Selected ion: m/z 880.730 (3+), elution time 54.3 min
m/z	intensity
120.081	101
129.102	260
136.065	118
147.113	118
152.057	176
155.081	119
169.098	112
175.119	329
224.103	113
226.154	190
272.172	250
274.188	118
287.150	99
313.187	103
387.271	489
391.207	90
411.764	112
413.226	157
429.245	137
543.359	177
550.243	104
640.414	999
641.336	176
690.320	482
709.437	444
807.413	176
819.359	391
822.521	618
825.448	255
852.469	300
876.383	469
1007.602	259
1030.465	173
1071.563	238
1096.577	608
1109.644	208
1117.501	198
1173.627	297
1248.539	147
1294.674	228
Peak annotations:
120.081: imm(F)
155.081: int. GP
175.119: y1
274.188: y2
287.150: b2-NH3
387.271: y3
391.207: b3
411.764: y8-H3PO4++
543.359: y5
550.243: b11-H2O++
640.414: y6
690.320: b6
709.437: y7-H3PO4
807.413: y7
819.359: b7
822.521: y8-H3PO4
876.383: b8
1007.602: y10-H3PO4
1030.465: b10
1117.501: b11
1248.539: b12
1294.674: y13-H3PO4
Top hit: FRSPSDEGPGSMGDDGQLS[Phospho]PGVLVR (0.99)
Mods: phosphorylation on S19
Matched intensity: 62%
Bond coverage: 13 of 24
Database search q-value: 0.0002
Protein: Mitogen-activated protein kinase kinase kinase kinase 1 (MAP4K1, Q92918)
Residues: 403-427
Taxon: Homo sapiens
Order not shown by the fragments: F1-S3, P4-D6, P9-G10, G13-L18, G21-V22

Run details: Sample species: Homo sapiens. Experimental condition: material: cancer cell line. The digestion used trypsin. Acquired on Q Exactive Plus.